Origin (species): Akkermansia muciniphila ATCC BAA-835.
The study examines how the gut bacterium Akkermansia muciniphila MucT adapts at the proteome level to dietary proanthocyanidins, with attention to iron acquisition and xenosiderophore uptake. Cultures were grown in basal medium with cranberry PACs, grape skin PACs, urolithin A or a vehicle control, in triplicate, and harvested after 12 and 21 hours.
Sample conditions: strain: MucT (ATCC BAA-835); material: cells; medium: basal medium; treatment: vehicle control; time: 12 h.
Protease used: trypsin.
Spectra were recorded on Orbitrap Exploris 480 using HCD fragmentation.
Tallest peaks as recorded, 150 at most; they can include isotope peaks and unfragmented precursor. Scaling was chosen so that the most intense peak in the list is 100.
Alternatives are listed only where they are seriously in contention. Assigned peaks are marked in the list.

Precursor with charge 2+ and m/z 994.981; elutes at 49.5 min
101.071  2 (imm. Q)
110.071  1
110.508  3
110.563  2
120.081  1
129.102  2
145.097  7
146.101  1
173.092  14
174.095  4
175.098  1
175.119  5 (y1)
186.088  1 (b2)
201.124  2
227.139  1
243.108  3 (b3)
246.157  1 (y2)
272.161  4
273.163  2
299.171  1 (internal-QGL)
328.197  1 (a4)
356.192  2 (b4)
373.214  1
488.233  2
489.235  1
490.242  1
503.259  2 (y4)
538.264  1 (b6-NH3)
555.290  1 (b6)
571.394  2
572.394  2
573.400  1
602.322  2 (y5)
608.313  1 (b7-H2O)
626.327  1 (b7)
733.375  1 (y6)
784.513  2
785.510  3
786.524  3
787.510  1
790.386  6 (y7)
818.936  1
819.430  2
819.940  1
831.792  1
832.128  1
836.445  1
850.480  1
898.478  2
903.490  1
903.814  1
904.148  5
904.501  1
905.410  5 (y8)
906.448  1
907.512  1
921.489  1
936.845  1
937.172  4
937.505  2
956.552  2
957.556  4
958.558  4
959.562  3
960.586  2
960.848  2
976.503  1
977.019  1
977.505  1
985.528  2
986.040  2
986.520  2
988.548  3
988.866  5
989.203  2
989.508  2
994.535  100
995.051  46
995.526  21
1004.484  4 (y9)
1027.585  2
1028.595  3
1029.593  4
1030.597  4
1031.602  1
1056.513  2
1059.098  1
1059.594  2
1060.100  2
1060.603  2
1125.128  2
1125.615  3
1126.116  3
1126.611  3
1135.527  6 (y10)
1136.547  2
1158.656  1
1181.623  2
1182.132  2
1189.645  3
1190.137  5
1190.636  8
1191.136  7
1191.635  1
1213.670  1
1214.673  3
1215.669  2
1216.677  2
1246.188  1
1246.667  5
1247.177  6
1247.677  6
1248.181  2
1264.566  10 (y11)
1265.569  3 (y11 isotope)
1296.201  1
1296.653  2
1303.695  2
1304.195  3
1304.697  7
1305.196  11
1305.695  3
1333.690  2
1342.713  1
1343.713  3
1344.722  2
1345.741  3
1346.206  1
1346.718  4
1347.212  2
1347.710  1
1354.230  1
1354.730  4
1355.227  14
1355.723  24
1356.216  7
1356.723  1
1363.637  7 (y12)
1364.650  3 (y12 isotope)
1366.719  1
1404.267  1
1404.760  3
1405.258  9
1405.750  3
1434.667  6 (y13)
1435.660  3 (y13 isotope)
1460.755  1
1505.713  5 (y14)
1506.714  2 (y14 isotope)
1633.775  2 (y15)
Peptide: GQGLQAAVEMVDGMVQEAR
Assignment confidence: near certain
Molecular formula: C81H137N25O29S2; Monoisotopic mass: 1987.9455 Da; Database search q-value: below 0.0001; Taxon: Akkermansia muciniphila; Order taken from the database: G1-Q2, Q16-E17